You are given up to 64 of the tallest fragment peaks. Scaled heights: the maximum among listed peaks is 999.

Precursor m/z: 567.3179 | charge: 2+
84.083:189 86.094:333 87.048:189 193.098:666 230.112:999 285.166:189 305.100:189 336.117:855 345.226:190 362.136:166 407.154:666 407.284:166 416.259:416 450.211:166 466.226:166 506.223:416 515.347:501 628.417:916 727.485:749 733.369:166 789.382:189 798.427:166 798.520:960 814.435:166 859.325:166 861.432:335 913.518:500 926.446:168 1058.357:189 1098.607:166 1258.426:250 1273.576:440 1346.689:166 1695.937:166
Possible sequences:
  [Carbamidomethyl]-YDAVLVAIGR, 0.75
  something else, 0.25
Precursor neutral mass: 1132.621 Da
Annotation: 345.226 y3; 416.259 y4; 628.417 y6; 727.485 y7; 798.520 y8; 336.117 b2; 407.154 b3; 506.223 b4; 193.098 a1; 86.094 imm L/I

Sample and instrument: Sample origin: Klebsiella pneumoniae. Conditions of this sample: extract: phosphopeptide enrichment. The proteins had been digested by trypsin. Recorded on TripleTOF 5600.